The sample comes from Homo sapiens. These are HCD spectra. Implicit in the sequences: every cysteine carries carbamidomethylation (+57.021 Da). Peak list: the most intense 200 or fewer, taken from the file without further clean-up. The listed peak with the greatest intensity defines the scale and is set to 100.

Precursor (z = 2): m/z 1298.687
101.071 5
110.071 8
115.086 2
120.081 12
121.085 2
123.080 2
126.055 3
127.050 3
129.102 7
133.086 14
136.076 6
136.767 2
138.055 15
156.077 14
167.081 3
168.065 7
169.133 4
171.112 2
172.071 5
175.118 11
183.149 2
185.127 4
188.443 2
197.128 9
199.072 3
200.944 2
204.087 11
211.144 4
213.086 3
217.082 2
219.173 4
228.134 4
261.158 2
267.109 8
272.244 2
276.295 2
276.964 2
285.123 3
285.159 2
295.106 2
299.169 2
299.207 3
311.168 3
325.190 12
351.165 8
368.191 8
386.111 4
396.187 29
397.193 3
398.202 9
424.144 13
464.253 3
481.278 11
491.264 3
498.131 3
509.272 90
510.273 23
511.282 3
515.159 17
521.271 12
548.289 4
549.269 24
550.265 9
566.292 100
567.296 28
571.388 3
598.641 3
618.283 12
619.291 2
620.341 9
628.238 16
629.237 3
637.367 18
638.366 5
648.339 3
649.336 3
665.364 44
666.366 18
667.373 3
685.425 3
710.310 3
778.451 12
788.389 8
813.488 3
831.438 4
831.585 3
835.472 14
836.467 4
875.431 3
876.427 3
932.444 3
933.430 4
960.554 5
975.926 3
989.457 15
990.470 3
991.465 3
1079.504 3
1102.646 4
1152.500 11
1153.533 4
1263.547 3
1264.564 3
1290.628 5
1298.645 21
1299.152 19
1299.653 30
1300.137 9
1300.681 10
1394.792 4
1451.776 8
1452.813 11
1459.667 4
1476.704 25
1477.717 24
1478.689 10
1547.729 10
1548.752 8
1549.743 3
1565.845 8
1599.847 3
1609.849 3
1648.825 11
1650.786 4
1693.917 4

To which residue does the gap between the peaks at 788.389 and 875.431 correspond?
The observed gap, 87.042, agrees with the residue mass of serine (S), 87.032.

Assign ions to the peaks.
156.077 -> y1 +H; 285.123 -> y2 +E; 398.202 -> y3 +L; 618.283 -> y5 +GY; 788.389 -> y7 +GL; 875.431 -> y8 +S; 932.444 -> y9 +G; 989.457 -> y10 +G; 1476.704 -> y14; 1547.729 -> y15 +A; 1648.825 -> y16 +T; 396.187 -> b4; 509.272 -> b5 +L; 566.292 -> b6 +G; 665.364 -> b7 +V; 778.451 -> b8 +L; 835.472 -> b9 +G; 267.109 -> y2-H2O; 1263.547 -> y12-NH3; 1459.667 -> y14-NH3; 491.264 -> b5-H2O; 548.289 -> b6-H2O; 549.269 -> b6-NH3; 648.339 -> b7-NH3; 1102.646 -> b12-H2O; 197.128 -> a2; 368.191 -> a4; 481.278 -> a5; 637.367 -> a7; 171.112 -> int(LG); 172.071 -> int(GN); 228.134 -> int(NL); 101.071 -> imm(Q); 110.071 -> imm(H); 136.076 -> imm(Y); 397.193 -> b4 M+1; 510.273 -> b5 M+1; 567.296 -> b6 M+1; 619.291 -> y5 M+1; 638.366 -> a7 M+1; 666.366 -> b7 M+1; 667.373 -> b7 M+2; 876.427 -> y8 M+1; 1477.717 -> y14 M+1

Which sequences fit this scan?
(-17.03)-QLGNLGVLGITAPVQYGGSGLGYLEH
Estimated probability: 0.99

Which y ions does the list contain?
y1, y2, y3, y5, y7, y8, y9, y10, y14, y15 and y16.